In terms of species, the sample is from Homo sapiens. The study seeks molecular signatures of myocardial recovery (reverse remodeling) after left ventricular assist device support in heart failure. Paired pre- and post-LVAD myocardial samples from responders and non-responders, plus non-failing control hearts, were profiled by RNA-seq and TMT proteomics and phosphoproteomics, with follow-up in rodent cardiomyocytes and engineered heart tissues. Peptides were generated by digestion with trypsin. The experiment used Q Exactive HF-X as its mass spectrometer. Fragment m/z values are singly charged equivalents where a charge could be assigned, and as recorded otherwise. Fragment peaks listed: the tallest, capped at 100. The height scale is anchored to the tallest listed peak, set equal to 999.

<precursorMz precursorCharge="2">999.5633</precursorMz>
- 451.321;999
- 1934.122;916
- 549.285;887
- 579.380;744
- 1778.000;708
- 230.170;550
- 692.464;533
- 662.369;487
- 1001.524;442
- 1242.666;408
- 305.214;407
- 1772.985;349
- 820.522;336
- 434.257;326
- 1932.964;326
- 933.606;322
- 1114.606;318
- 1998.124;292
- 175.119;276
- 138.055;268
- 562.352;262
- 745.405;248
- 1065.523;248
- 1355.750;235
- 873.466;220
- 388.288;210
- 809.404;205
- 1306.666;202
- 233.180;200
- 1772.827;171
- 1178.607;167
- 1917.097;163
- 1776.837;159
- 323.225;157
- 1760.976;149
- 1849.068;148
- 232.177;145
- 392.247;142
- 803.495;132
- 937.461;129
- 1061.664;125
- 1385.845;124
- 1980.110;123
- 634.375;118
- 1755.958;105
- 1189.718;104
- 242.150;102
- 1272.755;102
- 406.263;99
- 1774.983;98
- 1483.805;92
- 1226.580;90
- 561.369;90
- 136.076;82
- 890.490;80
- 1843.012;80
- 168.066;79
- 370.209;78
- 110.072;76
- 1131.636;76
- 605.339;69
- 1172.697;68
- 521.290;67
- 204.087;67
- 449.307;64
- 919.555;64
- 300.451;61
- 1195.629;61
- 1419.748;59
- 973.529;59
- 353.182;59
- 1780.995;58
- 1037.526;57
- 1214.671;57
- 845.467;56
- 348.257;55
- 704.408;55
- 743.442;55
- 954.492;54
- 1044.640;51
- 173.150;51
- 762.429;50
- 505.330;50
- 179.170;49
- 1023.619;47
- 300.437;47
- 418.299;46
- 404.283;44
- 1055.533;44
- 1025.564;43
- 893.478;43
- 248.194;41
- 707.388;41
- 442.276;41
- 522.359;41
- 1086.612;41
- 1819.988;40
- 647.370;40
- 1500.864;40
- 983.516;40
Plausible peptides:
1) [TMTpro]-EDLM[Oxidation]QQLQIQK[TMTpro] (prob. 99%)
Molecular formula: C74[13C]14H150N18[15N]4O27S; Calculated mass: 1997.1113 Da; Precursor error: +0.4 ppm; Intensity explained: 56%; Cleavages seen: 10 of 10; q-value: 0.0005; Protein's organism: Homo sapiens; Neutral mass: 1997.112 Da
Peak annotations: 451.321: y1; 549.285: b2; 579.380: y2; 692.464: y3; 662.369: b3; 1001.524: b6-CH4SO; 1242.666: b8-CH4SO; 305.214: intact tag; 820.522: y4; 434.257: b1; 933.606: y5; 1114.606: b7-CH4SO; 1998.124: precursor; 562.352: y2-NH3; 745.405: b4-CH4SO; 1065.523: b6; 1355.750: b9-CH4SO; 873.466: b5-CH4SO; 809.404: b4; 1306.666: b8; 1178.607: b7; 803.495: y4-NH3; 937.461: b5; 1061.664: y6; 1385.845: y9-CH4SO; 634.375: a3; 1189.718: y7; 1272.755: y8-CH4SO; 406.263: a1; 1483.805: b10-CH4SO; 561.369: y2-H2O; 370.209: internal QQL; 1172.697: y7-NH3; 521.290: a2; 1419.748: b9; 1037.526: a6; 1044.640: y6-NH3; 1500.864: y10-CH4SO